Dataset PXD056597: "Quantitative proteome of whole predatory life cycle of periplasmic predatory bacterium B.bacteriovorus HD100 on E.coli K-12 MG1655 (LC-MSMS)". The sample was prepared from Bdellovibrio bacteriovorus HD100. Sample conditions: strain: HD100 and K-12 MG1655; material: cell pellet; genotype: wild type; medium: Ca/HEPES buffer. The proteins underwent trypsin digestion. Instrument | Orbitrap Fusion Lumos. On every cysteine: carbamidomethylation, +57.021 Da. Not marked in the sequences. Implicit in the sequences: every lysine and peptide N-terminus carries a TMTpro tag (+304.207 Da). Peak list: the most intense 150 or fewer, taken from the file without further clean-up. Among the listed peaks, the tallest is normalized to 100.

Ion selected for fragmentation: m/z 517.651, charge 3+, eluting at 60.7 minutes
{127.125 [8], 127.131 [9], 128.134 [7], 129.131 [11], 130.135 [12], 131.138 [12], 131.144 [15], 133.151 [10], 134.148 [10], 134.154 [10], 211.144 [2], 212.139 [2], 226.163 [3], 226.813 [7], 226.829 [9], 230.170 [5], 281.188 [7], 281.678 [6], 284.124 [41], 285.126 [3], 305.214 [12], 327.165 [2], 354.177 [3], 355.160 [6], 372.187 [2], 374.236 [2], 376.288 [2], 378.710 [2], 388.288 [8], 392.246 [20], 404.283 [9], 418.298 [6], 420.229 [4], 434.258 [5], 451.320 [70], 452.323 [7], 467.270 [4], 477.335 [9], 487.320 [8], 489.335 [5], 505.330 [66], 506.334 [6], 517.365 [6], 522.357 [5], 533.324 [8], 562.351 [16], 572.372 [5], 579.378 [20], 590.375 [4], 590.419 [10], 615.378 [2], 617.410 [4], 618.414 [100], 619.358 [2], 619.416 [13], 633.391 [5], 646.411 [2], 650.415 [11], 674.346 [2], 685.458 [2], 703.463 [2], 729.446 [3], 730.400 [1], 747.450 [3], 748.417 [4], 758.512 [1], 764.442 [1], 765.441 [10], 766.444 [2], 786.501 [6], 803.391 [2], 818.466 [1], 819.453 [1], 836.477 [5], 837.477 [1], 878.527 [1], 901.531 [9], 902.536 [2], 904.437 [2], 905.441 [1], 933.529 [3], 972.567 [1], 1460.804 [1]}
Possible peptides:
  SLLPADAQK (confidence 99%)
Molecular formula: C57[13C]14H121N13[15N]4O20 | Monoisotopic mass: 1549.9325 Da | Share of listed intensity explained: 81% | Bond coverage: 8 of 8 | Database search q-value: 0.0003 | Protein match: Probable acyl-CoA dehydrogenase (Bd2924, Q6MJ59) | Species: Bdellovibrio bacteriovorus | Observed mass: 1549.931 Da | Order taken from the database: none
Ion assignments: reporter 127.125, reporter 127.131, reporter 128.134, reporter 129.131, reporter 130.135, reporter 131.138, reporter 131.144, reporter 133.151, reporter 134.148, reporter 134.154, internal LP 211.144, y1 2+ 226.163, y2-NH3 2+ 281.678, internal PAD 284.124, internal PAD isotope 285.126, tag ion 305.214, internal PADA 355.160, b1 392.246, y1 451.320, y1 isotope 452.323, y6 2+ 467.270, a2 477.335, b2-H2O 487.320, b2 505.330, b2 isotope 506.334, y2-NH3 562.351, y2 579.378, a3 590.419, b3 618.414, b3 isotope 619.416, y3-NH3 633.391, y3 650.415, y4-NH3 748.417, a5 758.512, y4 765.441, y4 isotope 766.444, b5 786.501, y5-H2O 818.466, y5-NH3 819.453, y5 836.477, y5 isotope 837.477, b6 901.531, b6 isotope 902.536, y6 933.529, b7 972.567